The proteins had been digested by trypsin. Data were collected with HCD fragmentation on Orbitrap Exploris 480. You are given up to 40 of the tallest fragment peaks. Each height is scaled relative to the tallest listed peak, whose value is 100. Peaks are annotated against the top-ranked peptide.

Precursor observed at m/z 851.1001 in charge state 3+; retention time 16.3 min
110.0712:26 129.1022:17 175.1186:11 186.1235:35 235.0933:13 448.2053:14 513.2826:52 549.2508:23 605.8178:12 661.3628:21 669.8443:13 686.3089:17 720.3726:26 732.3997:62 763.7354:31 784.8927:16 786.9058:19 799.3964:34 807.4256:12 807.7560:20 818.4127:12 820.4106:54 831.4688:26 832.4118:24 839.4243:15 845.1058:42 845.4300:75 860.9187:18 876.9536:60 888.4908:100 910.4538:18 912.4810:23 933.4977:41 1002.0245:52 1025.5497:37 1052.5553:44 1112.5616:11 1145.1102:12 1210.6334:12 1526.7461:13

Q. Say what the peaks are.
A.
y1	175.1186
y7	661.3628
y8	732.3997
y9	831.4688
y10	888.4908
y11	1025.5497
y11^2	513.2826
y13	1210.6334
y13^2	605.8178
y15^2	669.8443
y16^2	720.3726
y17^2	784.8927
y18^2	820.4106
y19^2	876.9536
y20^2	933.4977
y21^2	1002.0245
y22^2	1052.5553
y24^2	1145.1102
y25^3	807.4256
b4	448.2053
b5	549.2508
b6	686.3089
b7	799.3964
b8	912.4810
b10	1112.5616
b15	1526.7461
b16^2	832.4118
b17^2	860.9187
b18^2	910.4538
a2	235.0933
precursor-H2O^3	845.1058
precursor-NH3^3	845.4300
GK internal	186.1235
immonium H	110.0712
y25^3 iso1	807.7560

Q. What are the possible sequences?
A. MMGKTHLIAETGAGQHGVATATAAAR
ID confidence: 0.99